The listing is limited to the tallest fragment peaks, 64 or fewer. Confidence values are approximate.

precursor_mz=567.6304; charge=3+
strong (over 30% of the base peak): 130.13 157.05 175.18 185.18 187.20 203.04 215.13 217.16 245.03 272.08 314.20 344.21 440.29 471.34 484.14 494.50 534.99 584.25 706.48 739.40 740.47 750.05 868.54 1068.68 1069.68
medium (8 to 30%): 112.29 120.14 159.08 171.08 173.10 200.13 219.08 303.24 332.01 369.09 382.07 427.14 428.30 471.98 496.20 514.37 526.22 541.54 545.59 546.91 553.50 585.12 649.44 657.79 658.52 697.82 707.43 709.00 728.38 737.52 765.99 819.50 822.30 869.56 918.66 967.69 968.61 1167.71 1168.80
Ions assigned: 175.18: y1+ | 303.24: y2+ | 440.29: y3+ | 553.50: y4+ | 739.40: y5+ | 868.54: y6+ | 967.69: y7+ | 484.14: y7++ | 1068.68: y8+ | 534.99: y8++ | 1167.71: y9+ | 584.25: y9++ | 657.79: y10++ | 706.48: y11++ | 471.34: y11+++ | 750.05: y12++ | 203.04: b2+ | 120.14: immonium F | 159.08: immonium W | 869.56: y6+ iso1 | 968.61: y7+ iso1 | 1069.68: y8+ iso1
Assignment: TTSPFVTVEWLHQR (99%)
Modified residues: none | Matched intensity: 47% | Bonds covered: 12 of 13 | Protein match: 3-mercaptopyruvate sulfurtransferase (sseA, A0A2N9ARF7) | Precursor neutral mass: 1699.869 Da

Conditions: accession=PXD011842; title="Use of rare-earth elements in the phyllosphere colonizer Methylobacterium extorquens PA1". Biological source: Methylorubrum extorquens PA1. Digestion protease: trypsin. Instrument and fragmentation method: Orbitrap Fusion, HCD. Fragments were measured at unit resolution, so match them within 0.5 m/z.